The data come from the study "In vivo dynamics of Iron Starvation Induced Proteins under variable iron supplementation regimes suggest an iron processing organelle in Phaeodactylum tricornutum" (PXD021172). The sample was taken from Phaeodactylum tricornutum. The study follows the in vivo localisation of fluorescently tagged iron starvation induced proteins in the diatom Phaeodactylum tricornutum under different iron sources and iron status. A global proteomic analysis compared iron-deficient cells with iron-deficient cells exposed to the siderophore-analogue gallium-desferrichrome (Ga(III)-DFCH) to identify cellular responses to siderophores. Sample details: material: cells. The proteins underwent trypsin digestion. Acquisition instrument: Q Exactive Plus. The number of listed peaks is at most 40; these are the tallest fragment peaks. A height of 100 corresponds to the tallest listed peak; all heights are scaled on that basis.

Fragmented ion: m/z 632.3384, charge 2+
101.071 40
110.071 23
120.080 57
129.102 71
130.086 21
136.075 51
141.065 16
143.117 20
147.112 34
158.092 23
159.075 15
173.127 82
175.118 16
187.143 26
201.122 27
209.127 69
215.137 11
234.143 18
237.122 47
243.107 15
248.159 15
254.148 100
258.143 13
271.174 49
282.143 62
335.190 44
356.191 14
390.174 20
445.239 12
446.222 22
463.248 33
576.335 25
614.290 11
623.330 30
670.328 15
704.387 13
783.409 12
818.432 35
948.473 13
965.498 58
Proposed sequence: [+57.0215]-QIFNQIQSTK 70%; something unlisted 30%
Explained peaks:
- Imm-Q, 101.071
- Imm-F, 120.080
- y(1)-H2O, 129.102
- y(1)-NH3, 130.086
- y(1), 147.112
- a(1), 158.092
- internal NQ, 243.107
- y(2), 248.159
- a(2), 271.174
- b(2)-NH3, 282.143
- y(3), 335.190
- internal NQI, 356.191
- internal FNQ, 390.174
- y(4)-H2O, 445.239
- y(4)-NH3, 446.222
- y(4), 463.248
- y(5), 576.335
- prec-H2O²⁺, 623.330
- b(5)-H2O, 670.328
- y(6), 704.387
- b(6)-H2O, 783.409
- y(7), 818.432
- y(8)-NH3, 948.473
- y(8), 965.498